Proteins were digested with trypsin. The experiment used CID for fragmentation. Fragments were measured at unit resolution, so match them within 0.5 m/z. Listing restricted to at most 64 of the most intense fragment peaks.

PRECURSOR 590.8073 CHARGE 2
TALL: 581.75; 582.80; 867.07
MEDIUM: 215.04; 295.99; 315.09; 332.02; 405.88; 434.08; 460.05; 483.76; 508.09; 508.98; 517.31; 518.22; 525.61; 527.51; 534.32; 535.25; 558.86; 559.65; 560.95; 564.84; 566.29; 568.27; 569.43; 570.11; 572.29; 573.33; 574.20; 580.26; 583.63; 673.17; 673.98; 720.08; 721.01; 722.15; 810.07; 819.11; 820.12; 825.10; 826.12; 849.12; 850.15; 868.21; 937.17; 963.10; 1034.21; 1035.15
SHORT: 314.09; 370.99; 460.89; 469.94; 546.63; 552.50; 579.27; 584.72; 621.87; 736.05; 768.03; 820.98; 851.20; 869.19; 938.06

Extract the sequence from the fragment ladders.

Neutral precursor mass: 1179.600 Da, from m/z 590.8073 at charge 2+.

y series from the C-terminal end, starting value H2O + H+ (19.018):
y? 332.02: +313.00 = a gap (residues unknown)
y? 558.86: +226.84 = possibly A + R, or K/Q + V, or L/I + N
y? 673.17: +114.31 = N
y? 810.07: +136.90 = H
y? 867.07: +57.00 = G
Interval from the last y ion to the full peptide (MH+): 313.54 = a gap (residues unknown)

b series | from N-terminus | start H+ (1.007):
b? 370.99: +369.98 = a gap (residues unknown)
b? 508.09: +137.10 = H
b? 736.05: +227.96 = possibly D + L/I, or E + V, or M + P, or N + N
b? 849.12: +113.07 = L/I
b? 963.10: +113.98 = N
b? 1034.21: +71.11 = A
Last b ion to whole peptide (MH+, less water): 128.39 = K/Q

b 736.05 plus y 558.86 differs from the neutral mass plus two protons by 113.30 = N

Reading, N- to C-terminus: <313.54>GHNNLNA(K/Q) (unresolved stretches are given as masses). L = Leu or Ile.

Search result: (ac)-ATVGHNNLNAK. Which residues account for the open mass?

313.54: (ac)-ATV, 313.164 by calculation
Total: 1179.600 Da calculated, 1179.600 Da from the precursor.

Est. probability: 99%
Identified fragments:
b3-H2O	295.99
y3	332.02
b4	370.99
y7++	405.88
y8++	434.08
y9++	483.76
b5	508.09
y10++	534.32
y5	558.86
precursor-H2O++	581.75
y6	673.17
y6 iso1	673.98
b7	736.05
y7	810.07
b8	849.12
b8 iso1	850.15
y8	867.07
y8 iso1	868.21
b9	963.10
b10	1034.21
b10 iso1	1035.15